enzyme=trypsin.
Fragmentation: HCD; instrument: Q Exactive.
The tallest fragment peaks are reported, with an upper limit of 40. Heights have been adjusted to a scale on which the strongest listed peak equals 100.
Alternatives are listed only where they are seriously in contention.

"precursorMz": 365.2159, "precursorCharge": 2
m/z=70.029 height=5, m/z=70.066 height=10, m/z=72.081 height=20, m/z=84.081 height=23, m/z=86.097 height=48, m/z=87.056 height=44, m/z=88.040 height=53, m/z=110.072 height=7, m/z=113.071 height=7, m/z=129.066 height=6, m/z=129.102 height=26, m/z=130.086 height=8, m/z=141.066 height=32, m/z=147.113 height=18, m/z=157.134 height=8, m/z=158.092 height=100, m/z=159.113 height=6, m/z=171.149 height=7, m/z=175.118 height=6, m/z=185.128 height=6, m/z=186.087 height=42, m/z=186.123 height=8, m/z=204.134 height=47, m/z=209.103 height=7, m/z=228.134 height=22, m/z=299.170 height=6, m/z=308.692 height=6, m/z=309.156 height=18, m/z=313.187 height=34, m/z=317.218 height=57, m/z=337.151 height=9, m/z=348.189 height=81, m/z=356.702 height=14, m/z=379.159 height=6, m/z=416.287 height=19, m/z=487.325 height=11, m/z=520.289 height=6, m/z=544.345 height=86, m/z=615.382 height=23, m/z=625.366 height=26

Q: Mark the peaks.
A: 147.113: y1; 204.134: y2; 317.218: y3; 416.287: y4; 487.325: y5; 544.345: y6; 615.382: y7; 186.087: b2; 129.102: y1-H2O; 130.086: y1-NH3; 186.123: y2-H2O; 87.056: a1; 158.092: a2; 356.702: prec-NH3++; 129.066: internal AG; 228.134: internal GAV; 299.170: internal AGAV; 72.081: V immonium; 84.081: K-NH3 immonium; 86.097: L/I immonium

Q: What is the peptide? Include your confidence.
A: NAGAVIGK
ID confidence: 0.99
Other candidates: nothing close

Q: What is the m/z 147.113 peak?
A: That peak, m/z 147.113, is y1: the last residue (K), charge 1+.